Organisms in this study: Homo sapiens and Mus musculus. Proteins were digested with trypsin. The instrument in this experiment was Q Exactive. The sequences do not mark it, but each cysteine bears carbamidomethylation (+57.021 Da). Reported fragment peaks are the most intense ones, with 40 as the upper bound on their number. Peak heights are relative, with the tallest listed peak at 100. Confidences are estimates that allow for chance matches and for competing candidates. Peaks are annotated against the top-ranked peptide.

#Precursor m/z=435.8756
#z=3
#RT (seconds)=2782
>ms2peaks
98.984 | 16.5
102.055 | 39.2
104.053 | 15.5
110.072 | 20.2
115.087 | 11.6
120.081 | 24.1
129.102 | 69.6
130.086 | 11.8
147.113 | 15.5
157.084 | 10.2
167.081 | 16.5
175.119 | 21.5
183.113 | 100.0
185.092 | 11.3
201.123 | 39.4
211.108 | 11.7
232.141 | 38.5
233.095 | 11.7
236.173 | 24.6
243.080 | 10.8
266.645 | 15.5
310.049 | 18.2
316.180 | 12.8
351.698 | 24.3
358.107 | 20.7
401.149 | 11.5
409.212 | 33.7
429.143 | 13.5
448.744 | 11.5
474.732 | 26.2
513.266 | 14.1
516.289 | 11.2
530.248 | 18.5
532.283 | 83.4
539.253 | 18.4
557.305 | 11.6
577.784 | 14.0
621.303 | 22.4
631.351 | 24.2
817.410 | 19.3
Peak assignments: 175.12 y1 +R, 232.14 y2 +G, 532.28 y5 +GKD, 266.65 y5²⁺, 631.35 y6 +V, 316.18 y6²⁺, 351.70 y7²⁺ +A, 817.41 y8 +D, 409.21 y8²⁺, 474.73 y9²⁺ +M, 539.25 y10²⁺ +E, 530.25 y10-H2O²⁺, 211.11 b2-H2O, 102.06 a1, 201.12 a2, 104.05 Imm-M
Proposed sequence: EVEMDAVGKDGR - 99%
PTMs: none; Theoretical neutral mass: 1304.6031 Da; Precursor mass error: +1.5 ppm; Backbone bonds with an ion: 8 of 11; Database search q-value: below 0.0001; Protein: Carbamoyl-phosphate synthase [ammonia], mitochondrial (CPS1, P31327); Residues: 1175-1186; Observed mass: 1304.605 Da; Order not shown by the fragments: E1-V2, G8-D10